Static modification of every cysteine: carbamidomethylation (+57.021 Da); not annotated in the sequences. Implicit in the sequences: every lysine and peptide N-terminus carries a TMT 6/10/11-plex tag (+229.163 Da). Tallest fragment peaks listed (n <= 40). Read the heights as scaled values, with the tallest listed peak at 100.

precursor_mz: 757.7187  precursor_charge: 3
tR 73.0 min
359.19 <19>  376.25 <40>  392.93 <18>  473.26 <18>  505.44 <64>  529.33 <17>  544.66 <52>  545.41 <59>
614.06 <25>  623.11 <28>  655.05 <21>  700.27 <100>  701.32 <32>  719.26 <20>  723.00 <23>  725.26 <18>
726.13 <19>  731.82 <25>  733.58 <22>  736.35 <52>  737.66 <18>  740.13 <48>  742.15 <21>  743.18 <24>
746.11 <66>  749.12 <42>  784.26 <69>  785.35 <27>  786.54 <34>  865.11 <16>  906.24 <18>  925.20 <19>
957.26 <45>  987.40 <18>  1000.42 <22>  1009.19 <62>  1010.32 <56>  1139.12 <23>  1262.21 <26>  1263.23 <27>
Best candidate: NPQMPQYSSPQPGSALSPR
Probability: 0.90
Runners-up: none close
Calculated monoisotopic mass: 2270.1317 Da
Precursor mass error: +1.2 ppm
Cleavages seen: 8 of 18
Protein match: AT-rich interactive domain-containing protein 1A (ARID1A, O14497)
Protein positions: 756-774
Protein's organism: Homo sapiens
Neutral mass: 2270.134 Da
Stretches of unproven order: N1-M4, Y7-S9, P10-Q11, P12-S14, A15-L16, P18-R19
What each peak is: 359.19 y(3), 505.44 y(10)²⁺, 700.27 b(4), 701.32 b(4) M+1, 737.66 y(14)²⁺, 784.26 y(8), 785.35 y(8) M+1, 786.54 y(15)²⁺, 865.11 b(14)²⁺, 925.20 b(6), 957.26 b(16)²⁺, 1000.42 b(17)²⁺, 1009.19 y(10), 1262.21 b(9)

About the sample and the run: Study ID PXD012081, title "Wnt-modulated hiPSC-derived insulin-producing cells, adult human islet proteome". The biological source of the sample is Homo sapiens. Conditions of this sample: run type: fraction series; material: hiPSC-derived pancreatic endocrine cells and adult pancreatic islets (mixed in TMT pool); extract: basic pH reversed-phase peptide fraction. Peptides were produced with trypsin as the protease. Which instrument and fragmentation? Orbitrap Fusion and CID. Expect fragment mass errors of up to 0.5 m/z.